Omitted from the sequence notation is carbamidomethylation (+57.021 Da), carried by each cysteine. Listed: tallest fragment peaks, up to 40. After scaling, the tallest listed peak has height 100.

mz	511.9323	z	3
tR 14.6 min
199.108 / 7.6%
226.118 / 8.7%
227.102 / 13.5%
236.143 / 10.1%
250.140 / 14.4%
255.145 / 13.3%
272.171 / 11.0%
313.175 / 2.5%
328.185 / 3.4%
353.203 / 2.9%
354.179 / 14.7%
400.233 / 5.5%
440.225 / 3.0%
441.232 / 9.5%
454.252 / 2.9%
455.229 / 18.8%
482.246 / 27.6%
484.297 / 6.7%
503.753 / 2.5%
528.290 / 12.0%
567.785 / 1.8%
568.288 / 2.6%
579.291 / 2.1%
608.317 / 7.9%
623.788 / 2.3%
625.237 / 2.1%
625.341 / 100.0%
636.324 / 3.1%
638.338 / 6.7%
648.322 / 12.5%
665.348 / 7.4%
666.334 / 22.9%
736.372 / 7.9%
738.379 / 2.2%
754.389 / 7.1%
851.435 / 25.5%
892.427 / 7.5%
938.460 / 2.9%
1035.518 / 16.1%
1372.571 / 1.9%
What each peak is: internal-EP-CO (199.108); internal-PQ (226.118); internal-EP (227.102); b4^2 (250.140); y2-NH3 (255.145); y2 (272.171); y5^2 (313.175); b3-NH3 (353.203); internal-PQQ (354.179); y3 (400.233); internal-RGEP (440.225); b8^2 (455.229); b4-NH3 (482.246); b9^2 (503.753); y4 (528.290); b10^2 (567.785); b10^2 M+1 (568.288); b5-NH3 (579.291); y5-NH3 (608.317); y5 (625.341); b6-H2O (665.348); b6-NH3 (666.334); y6-H2O (736.372); y6 (754.389); y7 (851.435); b8-NH3 (892.427); y8 (938.460); y9 (1035.518)
Possible identities:
#1 RRGEPSPEPQQPR (99%)
Elemental formula: C63H104N24O21; Bond coverage: 8 of 12; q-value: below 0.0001; Species: Leishmania mexicana; Stretches of unproven order: R1-E4, P12-R13

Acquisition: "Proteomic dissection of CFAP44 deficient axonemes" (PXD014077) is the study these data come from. Taxon: Leishmania mexicana MHOM/GT/2001/U1103. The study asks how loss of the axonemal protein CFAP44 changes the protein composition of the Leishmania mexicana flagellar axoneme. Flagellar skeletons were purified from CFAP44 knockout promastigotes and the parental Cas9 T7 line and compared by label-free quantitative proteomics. Experimental condition: strain: MHOM/GT/2001/U1103 Cas9 T7; material: flagellar skeletons (axonemes) of promastigotes; genotype: parental (Cas9 T7); extract: detergent- and salt-insoluble flagellar skeleton fraction. Enzyme: trypsin. Acquisition: HCD on Q Exactive.